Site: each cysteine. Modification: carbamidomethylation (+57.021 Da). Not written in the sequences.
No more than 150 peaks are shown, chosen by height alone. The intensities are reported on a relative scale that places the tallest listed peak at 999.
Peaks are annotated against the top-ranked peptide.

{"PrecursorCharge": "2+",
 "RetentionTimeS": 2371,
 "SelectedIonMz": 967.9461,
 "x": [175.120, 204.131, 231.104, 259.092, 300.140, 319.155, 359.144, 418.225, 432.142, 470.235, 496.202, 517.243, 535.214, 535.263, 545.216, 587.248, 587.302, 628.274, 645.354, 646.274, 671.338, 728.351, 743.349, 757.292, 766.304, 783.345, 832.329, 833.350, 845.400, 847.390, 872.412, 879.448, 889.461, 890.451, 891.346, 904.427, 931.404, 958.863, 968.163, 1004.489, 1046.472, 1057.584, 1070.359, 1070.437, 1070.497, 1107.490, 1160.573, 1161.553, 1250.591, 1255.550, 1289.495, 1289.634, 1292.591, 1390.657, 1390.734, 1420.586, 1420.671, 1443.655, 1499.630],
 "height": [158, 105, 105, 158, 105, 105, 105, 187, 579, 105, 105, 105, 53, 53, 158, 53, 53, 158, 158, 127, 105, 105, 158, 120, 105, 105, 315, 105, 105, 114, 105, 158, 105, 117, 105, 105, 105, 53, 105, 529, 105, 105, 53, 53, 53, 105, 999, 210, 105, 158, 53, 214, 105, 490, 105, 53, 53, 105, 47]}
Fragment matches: 204.131 y2, 319.155 y3, 418.225 y4, 645.354 y6, 890.451 y8, 1004.489 y9, 1160.573 y11, 1289.634 y12, 1390.657 y13, 432.142 b3, 545.216 b4, 646.274 b5, 832.329 b7, 931.404 b8, 872.412 y8-H2O, 628.274 b5-H2O, 757.292 b6-H2O, 1499.630 b13-H2O, 259.092 EE internal
Candidate: [Acetyl]-MEEITEGVNNMNIVDGK
Est. probability: 0.99
Molecular formula: C79H131N21O31S2; Theoretical neutral mass: 1933.8761 Da; Error: +0.8 ppm; Bond coverage: 11 of 16; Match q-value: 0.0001; Organism: Actinidia chinensis; Precursor neutral mass: 1933.878 Da; Order not shown by the fragments: M1-E3, N10-M11, N12-I13, G16-K17

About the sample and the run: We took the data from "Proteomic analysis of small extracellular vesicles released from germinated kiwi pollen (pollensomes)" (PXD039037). The sample was prepared from Actinidia chinensis. Extracellular vesicles (pollensomes) were isolated from the medium of kiwi pollen germinated in vitro and profiled by proteomics. The aim was to characterise the vesicle proteome and its markers such as ALIX homolog. Sample details: material: extracellular vesicles from pollen; treatment: germinated pollen; medium: germination medium (10% sucrose, boric acid, calcium nitrate). Cleaved with trypsin. For these measurements the instrument was TripleTOF 6600.